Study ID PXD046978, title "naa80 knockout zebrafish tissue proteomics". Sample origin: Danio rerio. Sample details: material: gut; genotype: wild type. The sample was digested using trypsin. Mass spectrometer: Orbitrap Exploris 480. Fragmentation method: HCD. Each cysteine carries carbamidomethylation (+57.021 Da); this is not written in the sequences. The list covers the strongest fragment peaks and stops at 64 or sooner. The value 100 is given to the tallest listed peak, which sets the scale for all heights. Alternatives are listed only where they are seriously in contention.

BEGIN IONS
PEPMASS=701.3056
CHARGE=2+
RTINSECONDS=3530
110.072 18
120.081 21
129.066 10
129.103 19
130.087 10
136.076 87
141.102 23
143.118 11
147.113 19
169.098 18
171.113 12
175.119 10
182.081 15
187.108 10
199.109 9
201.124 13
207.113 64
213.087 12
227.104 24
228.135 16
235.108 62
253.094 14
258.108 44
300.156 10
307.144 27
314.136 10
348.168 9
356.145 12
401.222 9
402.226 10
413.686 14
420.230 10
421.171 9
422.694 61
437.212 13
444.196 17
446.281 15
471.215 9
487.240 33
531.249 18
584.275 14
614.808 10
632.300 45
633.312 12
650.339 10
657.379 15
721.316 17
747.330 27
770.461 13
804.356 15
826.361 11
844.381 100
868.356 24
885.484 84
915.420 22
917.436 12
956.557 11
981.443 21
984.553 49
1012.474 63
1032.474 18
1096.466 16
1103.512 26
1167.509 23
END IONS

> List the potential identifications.
YAADLM[+15.9949]DDALCK
Certainty: near certain, 99%

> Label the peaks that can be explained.
136.076: Y immonium, 207.113: a2, 235.108: b2, 258.108: int AAD, 307.144: y2, 1103.512: y10-CH4SO, 868.356: y7, 1167.509: y10, 981.443: y8, 129.103: y1-H2O, 147.113: y1, 1032.474: y9-CH4SO, 721.316: y6, 1096.466: y9, 804.356: y7-CH4SO, 917.436: y8-CH4SO, 130.087: y1-NH3, 420.230: y3, 300.156: int ADL, 421.171: b4

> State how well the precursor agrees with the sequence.
A theoretical m/z of 701.3049 puts the error at +1.0 ppm.